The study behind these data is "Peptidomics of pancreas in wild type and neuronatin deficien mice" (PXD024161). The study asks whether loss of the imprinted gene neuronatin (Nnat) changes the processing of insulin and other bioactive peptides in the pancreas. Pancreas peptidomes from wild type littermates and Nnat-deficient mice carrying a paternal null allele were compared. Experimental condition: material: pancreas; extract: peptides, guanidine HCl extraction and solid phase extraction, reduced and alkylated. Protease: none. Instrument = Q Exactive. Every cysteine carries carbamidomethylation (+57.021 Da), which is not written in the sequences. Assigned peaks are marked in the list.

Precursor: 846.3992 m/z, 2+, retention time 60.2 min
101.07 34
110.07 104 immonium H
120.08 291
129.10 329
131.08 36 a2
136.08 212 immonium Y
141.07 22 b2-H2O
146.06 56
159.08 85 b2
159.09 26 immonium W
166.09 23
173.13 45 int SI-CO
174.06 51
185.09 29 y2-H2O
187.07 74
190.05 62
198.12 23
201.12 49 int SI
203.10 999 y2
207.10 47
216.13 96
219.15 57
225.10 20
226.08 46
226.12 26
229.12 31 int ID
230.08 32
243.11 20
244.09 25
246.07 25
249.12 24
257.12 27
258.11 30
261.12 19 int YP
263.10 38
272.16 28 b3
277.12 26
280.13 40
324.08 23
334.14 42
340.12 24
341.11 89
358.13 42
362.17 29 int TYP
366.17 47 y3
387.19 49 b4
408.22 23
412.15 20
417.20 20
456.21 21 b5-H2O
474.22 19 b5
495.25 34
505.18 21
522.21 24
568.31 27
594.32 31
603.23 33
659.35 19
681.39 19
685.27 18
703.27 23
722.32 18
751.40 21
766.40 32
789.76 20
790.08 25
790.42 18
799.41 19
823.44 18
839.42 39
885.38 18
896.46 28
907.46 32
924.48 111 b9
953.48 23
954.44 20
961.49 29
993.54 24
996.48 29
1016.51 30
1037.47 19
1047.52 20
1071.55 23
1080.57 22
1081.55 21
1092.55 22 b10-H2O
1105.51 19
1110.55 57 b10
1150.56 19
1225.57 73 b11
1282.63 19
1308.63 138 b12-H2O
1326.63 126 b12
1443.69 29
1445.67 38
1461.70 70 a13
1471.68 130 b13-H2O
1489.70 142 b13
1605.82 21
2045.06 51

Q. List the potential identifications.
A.
1) SAIDSISLHWDTYPS (99%)

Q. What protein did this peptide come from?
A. Zymogen granule membrane protein 16 (Zg16, Q8K0C5), residues 148 to 162.

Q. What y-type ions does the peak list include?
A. y2 and y3.

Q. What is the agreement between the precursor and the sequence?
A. From the calculated m/z, 846.3992, an error of 0.0 ppm follows.

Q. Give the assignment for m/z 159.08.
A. The peak at m/z 159.08 is the ion b2, which here means the first 2 residues (SA), charge 1+.